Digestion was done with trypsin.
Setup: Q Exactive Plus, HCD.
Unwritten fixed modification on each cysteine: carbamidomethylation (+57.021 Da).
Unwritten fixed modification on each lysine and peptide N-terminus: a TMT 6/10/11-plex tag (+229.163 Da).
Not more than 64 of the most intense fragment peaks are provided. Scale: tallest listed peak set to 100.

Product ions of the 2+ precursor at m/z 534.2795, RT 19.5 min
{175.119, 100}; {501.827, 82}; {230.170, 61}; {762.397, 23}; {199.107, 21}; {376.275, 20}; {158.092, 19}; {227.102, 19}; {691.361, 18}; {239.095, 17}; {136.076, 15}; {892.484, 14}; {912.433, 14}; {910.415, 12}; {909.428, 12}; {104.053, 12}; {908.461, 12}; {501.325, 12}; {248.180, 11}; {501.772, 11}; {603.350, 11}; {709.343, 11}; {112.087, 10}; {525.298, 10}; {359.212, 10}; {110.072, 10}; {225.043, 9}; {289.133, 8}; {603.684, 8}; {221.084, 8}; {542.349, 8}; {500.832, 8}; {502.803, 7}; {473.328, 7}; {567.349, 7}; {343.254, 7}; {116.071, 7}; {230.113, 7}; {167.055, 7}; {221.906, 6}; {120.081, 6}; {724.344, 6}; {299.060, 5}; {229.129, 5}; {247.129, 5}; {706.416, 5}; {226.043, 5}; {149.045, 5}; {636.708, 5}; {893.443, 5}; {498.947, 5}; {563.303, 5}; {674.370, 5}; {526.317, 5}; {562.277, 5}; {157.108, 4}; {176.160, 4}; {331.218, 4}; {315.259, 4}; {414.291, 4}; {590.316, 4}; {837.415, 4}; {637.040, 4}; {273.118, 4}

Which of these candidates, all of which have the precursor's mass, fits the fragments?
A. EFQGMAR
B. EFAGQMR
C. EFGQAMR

Candidate C: EFGQAMR. Matched b and y ions: 6 for A, 6 for B and 8 for C.

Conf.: firm
Peak labels: y1 (175.119) | y5 (562.277) | y6 (709.343) | b1 (359.212) | b3 (563.303) | b4 (691.361) | b5 (762.397) | b6 (893.443) | y1-H2O (157.108) | y1-NH3 (158.092) | y2-NH3 (289.133) | a1 (331.218) | Imm-M (104.053) | Imm-R-NH3 (112.087) | Imm-F (120.081) | intact tag (230.170)